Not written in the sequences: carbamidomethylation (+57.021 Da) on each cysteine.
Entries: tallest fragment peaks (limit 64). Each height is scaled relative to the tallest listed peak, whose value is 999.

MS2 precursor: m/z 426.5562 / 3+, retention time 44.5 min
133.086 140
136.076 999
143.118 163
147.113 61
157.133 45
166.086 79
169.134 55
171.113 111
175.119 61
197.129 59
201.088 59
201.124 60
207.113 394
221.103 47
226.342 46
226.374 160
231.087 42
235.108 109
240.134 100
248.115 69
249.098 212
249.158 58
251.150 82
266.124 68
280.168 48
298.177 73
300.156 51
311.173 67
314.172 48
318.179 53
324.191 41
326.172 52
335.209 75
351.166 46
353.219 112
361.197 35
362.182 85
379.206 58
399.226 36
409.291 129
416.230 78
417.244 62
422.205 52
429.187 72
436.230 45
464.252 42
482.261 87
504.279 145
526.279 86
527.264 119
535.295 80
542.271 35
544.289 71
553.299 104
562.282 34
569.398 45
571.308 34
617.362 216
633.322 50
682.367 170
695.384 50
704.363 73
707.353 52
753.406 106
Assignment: EKLEAYQHLF
Reliability: 85%
Runners-up: something else - 15%
PTMs: none
Elemental formula: C60H88N14O17
Error: +1.2 ppm
Bonds covered: 4 of 9
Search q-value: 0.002
Source protein: Ras GTPase-activating-like protein IQGAP1 (IQGAP1, P46940)
Residues: 967-976
Taxon: Homo sapiens
Observed mass: 1276.647 Da
Cleavage: one end was not made by the enzyme
Order taken from the database: E1-A5, H8-L9
Ion assignments: y1 (166.086), y3 (416.230), y4 (544.289), y5 (707.353), b5 (571.308), y4-H2O (526.279), y4-NH3 (527.264), b2-H2O (240.134), b3-H2O (353.219), b4-H2O (482.261), b5-H2O (553.299), LEA internal (314.172), YQH internal (429.187), YQHL internal (542.271), immonium Y (136.076)

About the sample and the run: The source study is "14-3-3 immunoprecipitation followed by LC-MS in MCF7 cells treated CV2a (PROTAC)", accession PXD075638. Derived from Homo sapiens. Sample conditions: strain: MCF7; material: cells; extract: pan-14-3-3 immunoprecipitation. Proteolysis: trypsin. Measured on Orbitrap Exploris 480 (HCD).